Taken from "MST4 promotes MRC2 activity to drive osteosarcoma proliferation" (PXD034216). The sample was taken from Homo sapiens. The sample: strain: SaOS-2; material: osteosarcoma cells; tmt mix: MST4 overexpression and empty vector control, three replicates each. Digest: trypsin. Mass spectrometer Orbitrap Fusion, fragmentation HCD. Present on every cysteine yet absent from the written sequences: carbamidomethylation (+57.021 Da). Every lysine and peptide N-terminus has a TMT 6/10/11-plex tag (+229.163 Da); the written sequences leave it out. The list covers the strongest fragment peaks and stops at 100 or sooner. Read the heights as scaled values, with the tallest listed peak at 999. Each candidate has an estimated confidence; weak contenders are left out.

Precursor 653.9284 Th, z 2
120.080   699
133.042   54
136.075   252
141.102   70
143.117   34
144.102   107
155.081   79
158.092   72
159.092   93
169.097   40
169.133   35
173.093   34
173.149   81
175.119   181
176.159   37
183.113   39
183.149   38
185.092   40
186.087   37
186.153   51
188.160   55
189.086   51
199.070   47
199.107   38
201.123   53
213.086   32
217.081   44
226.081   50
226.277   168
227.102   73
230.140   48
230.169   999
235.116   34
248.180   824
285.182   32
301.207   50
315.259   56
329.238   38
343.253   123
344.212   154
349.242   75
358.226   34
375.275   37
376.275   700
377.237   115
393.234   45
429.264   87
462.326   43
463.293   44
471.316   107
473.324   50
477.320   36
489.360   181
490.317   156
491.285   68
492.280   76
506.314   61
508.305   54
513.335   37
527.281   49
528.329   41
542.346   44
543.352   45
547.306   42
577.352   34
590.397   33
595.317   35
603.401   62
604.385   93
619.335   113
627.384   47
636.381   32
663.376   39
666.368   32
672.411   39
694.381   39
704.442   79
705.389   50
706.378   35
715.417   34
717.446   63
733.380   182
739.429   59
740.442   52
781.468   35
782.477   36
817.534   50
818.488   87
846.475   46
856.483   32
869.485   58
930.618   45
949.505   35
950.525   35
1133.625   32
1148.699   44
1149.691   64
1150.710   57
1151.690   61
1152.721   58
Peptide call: FLINTIK (prob. 0.95)
Molecular formula: C57[13C]8H109N11[15N]2O14
Monoisotopic mass: 1305.8426 Da
Error: -0.3 ppm
Bonds covered: 6 of 6
Neutral mass: 1305.842 Da
Fragment assignments: 376.275 y1+, 489.360 y2+, 590.397 y3+, 704.442 y4+, 817.534 y5+, 930.618 y6+, 377.237 b1+, 490.317 b2+, 603.401 b3+, 717.446 b4+, 818.488 b5+, 344.212 y4-NH3++, 349.242 a1+, 462.326 a2+, 120.080 immonium F, 230.169 cleaved tag